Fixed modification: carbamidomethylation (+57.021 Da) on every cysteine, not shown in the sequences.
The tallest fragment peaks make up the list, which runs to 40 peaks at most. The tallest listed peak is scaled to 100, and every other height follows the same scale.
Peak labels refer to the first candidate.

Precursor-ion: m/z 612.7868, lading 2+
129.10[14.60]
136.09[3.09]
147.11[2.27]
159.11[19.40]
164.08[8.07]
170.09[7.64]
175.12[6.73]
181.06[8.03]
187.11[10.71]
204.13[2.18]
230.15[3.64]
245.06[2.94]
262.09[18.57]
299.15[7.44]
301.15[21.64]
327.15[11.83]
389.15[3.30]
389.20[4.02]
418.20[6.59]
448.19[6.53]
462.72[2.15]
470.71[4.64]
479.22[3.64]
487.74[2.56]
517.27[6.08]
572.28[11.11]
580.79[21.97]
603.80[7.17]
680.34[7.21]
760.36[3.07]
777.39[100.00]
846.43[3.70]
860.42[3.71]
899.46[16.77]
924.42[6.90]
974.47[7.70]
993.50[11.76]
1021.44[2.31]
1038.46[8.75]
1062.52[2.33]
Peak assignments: 175.12 is y1 +R; 418.20 is y3 +NE; 517.27 is y4 +V; 680.34 is y5 +Y; 777.39 is y6 +P; 389.20 is y6++; 924.42 is y7 +M[Oxidation]; 462.72 is y7++; 1038.46 is y8 +N; 187.11 is b2 +SV; 301.15 is b3 +N; 448.19 is b4 +M[Oxidation]; 760.36 is y6-NH3; 860.42 is y7-CH4SO; 974.47 is y8-CH4SO; 1021.44 is y8-NH3; 159.11 is a2; 580.79 is parent-CH4SO++; 262.09 is int(NM[Oxidation])
Proposed sequence: SVNM[Oxidation]PYVNER - confident
Modifications: oxidation on M4
Error: -1.2 ppm
Matched intensity: 66%
Bond coverage: 7 of 9
Protein: Small ribosomal subunit protein uS2 (rpsB, A0A2G9IGJ8)
Protein positions: 86-95
Cleavage: one end was not made by the enzyme
Stretches of unproven order: S1-V2, N8-E9

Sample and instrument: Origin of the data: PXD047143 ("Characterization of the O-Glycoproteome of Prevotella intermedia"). The biological material was derived from Prevotella intermedia ATCC 25611 = DSM 20706. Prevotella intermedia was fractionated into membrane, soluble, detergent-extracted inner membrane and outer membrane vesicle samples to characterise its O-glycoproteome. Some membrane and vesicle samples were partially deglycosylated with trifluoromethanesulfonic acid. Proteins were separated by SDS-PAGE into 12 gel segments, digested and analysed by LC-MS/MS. For digestion, trypsin was used. Acquired on Orbitrap Fusion Lumos.